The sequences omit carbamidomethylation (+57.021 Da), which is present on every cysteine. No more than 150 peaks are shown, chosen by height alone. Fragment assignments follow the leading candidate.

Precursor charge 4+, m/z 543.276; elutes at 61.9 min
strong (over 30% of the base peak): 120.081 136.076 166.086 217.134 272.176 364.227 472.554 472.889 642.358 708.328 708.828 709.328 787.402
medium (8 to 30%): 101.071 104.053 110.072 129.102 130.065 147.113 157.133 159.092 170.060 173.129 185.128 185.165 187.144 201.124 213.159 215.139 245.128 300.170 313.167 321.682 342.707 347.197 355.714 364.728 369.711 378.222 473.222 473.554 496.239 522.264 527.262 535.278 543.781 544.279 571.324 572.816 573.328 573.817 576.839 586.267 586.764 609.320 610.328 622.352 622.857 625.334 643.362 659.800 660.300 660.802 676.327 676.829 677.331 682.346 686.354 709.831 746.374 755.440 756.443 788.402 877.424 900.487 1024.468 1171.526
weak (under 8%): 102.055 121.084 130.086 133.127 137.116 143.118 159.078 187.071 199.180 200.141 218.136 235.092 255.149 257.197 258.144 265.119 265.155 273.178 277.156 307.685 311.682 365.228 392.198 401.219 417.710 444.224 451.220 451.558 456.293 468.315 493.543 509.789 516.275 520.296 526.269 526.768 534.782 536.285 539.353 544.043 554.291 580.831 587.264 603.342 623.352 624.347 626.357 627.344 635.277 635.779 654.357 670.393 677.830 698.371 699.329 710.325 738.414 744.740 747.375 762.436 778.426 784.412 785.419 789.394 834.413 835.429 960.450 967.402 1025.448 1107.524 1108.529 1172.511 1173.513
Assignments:
y(1) +K 147.113
y(4) +GYE 496.239
y(5) +L 609.320
y(6) +H 746.374
y(7) +M 877.424
y(8) +M(+15.99) 1024.468
y(9) +F 1171.526
y(9)^2 586.267
y(10)^2 +F 659.800
y(11)^2 +P 708.328
y(11)^3 472.554
b(2) +KK 257.197
b(2)^2 129.102
b(4) +AQ 456.293
b(5) +D 571.324
b(6) +A 642.358
b(6)^2 321.682
b(7) +L 755.440
b(7)^2 378.222
y(1)-NH3 130.086
y(2)-H2O 258.144
y(9)-CH4SO 1107.524
y(11)-CH4SO^2 676.327
y(11)-H2O^2 699.329
b(5)-NH3 554.291
b(5)-H2O^2 277.156
b(6)-NH3 625.334
b(6)-NH3^2 313.167
b(7)-NH3 738.414
b(7)-NH3^2 369.711
internal-AL-CO 157.133
internal-DA-CO 159.078
internal-AL 185.128
internal-DA 187.071
internal-KA 200.141
internal-PF-CO 217.134
internal-PF 245.128
internal-PFF 392.198
imm(Q) 101.071
imm(E) 102.055
imm(M) 104.053
imm(H) 110.072
imm(F) 120.081
imm(Y) 136.076
imm(F) 13C 121.084
internal-PF-CO 13C 218.136
y(11)^3 13C 472.889
y(11)^3 13C2 473.222
y(11)^3 13C3 473.554
y(9)^2 13C 586.764
y(9)^2 13C2 587.264
y(5) 13C 610.328
b(6) 13C 643.362
y(10)^2 13C 660.300
y(10)^2 13C2 660.802
y(11)-CH4SO^2 13C 676.829
y(11)-CH4SO^2 13C2 677.331
y(11)-CH4SO^2 13C3 677.830
y(11)^2 13C 708.828
y(11)^2 13C2 709.328
y(11)^2 13C3 709.831
y(6) 13C 747.375
b(7) 13C 756.443
y(9)-CH4SO 13C 1108.529
Hits:
#1 KKAQDALPFFM(+15.99)MHLGYEK (90%)
#2 KKAQDALPFFMM(+15.99)HLGYEK (10%)
These differ only in where the modification sits.
Modifications: oxidation on M11
Formula: C100H152N24O26S2
Bonds covered: 13 of 17
Organism: Homo sapiens
Observed mass: 2169.075 Da
Residues the ladder does not order: A3-Q4, G15-E17

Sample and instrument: The sample is from Homo sapiens. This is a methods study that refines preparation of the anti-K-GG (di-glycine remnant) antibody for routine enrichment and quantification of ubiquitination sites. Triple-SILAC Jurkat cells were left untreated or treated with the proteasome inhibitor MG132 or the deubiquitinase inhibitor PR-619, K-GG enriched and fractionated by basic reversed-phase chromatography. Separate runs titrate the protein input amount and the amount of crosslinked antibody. The protease used was trypsin. Frag. method: HCD.